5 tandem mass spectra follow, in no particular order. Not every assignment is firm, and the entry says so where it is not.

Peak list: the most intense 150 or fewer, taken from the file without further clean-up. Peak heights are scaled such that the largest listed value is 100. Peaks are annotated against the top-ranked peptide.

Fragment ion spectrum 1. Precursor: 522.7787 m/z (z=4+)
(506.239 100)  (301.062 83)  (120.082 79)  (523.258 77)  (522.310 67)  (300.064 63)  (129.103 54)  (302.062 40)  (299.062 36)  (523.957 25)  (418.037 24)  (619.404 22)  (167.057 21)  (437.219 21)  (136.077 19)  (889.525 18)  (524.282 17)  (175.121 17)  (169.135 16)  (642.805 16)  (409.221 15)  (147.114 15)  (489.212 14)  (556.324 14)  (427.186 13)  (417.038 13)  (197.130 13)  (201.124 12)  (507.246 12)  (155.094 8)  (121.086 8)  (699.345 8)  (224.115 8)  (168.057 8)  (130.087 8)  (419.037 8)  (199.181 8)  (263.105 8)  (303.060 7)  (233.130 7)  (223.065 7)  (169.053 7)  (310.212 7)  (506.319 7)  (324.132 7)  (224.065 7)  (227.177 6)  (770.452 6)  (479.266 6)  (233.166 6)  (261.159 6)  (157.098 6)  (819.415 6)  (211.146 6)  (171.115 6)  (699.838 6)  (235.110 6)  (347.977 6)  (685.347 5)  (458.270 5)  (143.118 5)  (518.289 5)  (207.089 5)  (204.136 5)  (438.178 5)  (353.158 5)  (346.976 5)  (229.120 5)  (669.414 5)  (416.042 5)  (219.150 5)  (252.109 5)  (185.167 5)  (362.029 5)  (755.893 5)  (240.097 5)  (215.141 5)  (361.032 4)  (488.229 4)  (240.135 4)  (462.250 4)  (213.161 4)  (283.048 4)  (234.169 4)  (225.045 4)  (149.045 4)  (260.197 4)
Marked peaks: no assignments
Best hit: unknown

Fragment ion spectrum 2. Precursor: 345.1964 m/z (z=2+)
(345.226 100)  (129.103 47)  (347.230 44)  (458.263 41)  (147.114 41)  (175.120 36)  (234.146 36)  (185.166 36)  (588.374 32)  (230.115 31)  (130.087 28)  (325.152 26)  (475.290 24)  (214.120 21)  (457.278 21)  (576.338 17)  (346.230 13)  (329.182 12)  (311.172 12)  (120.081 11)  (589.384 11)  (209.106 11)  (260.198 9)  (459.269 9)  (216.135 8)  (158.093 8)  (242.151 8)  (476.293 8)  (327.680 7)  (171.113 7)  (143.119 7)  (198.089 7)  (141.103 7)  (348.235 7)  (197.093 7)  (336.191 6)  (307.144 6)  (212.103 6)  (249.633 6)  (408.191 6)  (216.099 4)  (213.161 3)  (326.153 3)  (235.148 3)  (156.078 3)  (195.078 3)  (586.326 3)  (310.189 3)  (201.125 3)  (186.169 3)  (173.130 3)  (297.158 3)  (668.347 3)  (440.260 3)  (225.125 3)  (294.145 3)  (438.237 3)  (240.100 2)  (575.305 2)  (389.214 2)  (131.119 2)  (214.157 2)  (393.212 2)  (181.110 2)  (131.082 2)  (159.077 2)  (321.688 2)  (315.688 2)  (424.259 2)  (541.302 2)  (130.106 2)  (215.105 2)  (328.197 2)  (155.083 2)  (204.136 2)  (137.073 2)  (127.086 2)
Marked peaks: no assignments
Best hit: unknown

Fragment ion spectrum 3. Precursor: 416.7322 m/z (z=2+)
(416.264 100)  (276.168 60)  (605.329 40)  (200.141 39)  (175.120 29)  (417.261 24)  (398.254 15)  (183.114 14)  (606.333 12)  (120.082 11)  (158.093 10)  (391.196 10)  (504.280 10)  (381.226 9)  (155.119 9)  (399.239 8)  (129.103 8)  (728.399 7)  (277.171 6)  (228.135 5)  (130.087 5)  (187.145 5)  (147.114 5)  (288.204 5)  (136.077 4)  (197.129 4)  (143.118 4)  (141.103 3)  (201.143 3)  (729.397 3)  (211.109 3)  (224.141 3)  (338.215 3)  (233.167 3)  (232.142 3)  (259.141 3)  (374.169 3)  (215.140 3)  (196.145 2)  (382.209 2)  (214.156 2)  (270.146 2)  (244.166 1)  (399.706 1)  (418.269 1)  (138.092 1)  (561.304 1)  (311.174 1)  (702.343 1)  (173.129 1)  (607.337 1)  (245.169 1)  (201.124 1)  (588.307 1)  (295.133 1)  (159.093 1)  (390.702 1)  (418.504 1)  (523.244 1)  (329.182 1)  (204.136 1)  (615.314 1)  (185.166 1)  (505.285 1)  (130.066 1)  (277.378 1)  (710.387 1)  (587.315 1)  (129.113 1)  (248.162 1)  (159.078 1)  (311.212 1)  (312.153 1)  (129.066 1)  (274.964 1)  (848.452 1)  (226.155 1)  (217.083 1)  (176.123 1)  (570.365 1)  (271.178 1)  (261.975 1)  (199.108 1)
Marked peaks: 175.120 (y1 +R), 276.168 (y2 +T), 391.196 (y3 +D), 504.280 (y4 +I), 605.329 (y5 +T), 228.135 (b2 +NL), 329.182 (b3 +T), 158.093 (y1-17), 259.141 (y2-17), 374.169 (y3-17), 587.315 (y5-18), 588.307 (y5-17), 211.109 (b2-17), 311.174 (b3-18), 312.153 (b3-17), 200.141 (a2), 187.145 (internal-LT-28), 197.129 (internal-LT-18), 215.140 (internal-LT), 217.083 (internal-DT), 129.113 (imm(R)), 176.123 (y1 M+1), 201.143 (a2 M+1), 277.171 (y2 M+1), 505.285 (y4 M+1), 606.333 (y5 M+1), 607.337 (y5 M+2)
Best hit: NLTIDTR
How sure: 85%
Lower-ranked matches: n/a
Monoisotopic mass: 831.4450 Da | Intensity explained: 47% | Organism: Arabidopsis thaliana | Order not fixed by the main ion series: N1-L2

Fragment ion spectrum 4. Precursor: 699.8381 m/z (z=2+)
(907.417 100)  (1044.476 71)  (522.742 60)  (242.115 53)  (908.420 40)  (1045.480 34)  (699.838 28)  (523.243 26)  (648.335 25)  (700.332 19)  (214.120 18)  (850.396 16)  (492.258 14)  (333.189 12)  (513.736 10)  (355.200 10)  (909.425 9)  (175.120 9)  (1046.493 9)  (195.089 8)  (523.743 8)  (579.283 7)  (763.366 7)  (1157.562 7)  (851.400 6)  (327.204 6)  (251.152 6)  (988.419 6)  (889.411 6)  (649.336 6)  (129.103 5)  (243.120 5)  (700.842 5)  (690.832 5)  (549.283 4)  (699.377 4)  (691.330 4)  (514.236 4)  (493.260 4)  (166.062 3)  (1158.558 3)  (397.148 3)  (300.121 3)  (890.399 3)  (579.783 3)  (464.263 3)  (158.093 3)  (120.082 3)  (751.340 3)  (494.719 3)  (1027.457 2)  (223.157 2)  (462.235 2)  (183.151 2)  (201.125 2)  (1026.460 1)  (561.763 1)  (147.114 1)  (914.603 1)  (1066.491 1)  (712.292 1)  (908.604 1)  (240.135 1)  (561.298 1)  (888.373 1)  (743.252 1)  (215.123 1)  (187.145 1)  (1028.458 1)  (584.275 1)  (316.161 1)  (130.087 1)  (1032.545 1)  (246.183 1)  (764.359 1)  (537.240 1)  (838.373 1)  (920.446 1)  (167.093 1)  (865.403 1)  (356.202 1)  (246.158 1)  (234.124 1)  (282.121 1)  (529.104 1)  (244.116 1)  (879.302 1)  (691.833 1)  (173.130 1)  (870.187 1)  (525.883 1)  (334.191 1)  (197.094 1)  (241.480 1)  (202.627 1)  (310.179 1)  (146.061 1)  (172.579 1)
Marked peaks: no assignments
Best hit: no confident match

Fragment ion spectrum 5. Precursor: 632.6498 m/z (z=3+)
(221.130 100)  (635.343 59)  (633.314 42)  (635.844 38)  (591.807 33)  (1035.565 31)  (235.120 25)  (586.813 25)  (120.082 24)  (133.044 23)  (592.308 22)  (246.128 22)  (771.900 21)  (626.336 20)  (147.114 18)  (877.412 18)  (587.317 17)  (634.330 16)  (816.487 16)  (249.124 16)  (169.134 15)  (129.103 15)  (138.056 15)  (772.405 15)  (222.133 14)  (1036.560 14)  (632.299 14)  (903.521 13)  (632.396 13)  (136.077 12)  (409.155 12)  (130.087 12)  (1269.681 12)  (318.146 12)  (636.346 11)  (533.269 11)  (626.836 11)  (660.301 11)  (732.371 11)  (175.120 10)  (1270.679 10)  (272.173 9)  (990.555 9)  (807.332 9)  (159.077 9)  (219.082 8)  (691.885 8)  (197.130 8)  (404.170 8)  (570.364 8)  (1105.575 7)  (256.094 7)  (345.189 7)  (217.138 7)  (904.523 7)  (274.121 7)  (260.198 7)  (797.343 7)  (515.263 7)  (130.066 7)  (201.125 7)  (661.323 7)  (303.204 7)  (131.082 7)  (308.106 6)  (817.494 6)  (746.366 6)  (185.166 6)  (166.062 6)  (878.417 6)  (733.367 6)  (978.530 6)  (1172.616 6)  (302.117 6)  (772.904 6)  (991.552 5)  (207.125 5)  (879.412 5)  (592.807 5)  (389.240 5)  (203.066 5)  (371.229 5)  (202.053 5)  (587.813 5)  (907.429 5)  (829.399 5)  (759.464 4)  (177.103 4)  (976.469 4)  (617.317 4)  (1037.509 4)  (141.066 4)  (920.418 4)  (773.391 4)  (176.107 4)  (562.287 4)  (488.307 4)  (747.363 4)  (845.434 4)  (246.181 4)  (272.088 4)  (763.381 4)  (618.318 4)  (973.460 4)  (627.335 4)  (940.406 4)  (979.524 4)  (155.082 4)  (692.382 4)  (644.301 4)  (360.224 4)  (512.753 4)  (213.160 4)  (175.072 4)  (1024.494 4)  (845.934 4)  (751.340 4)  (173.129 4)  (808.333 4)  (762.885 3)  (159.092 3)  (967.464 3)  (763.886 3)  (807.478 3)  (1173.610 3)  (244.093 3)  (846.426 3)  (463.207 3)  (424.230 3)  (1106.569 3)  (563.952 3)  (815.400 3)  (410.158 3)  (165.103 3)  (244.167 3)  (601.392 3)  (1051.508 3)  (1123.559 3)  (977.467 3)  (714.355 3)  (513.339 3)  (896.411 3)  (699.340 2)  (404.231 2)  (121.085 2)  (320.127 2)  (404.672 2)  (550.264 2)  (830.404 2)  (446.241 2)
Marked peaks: no assignments
Best hit: unknown

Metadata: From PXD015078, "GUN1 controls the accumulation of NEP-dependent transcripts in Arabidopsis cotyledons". Sample source (organism): Arabidopsis thaliana. Digestion enzyme: trypsin. Instrument used: Q Exactive.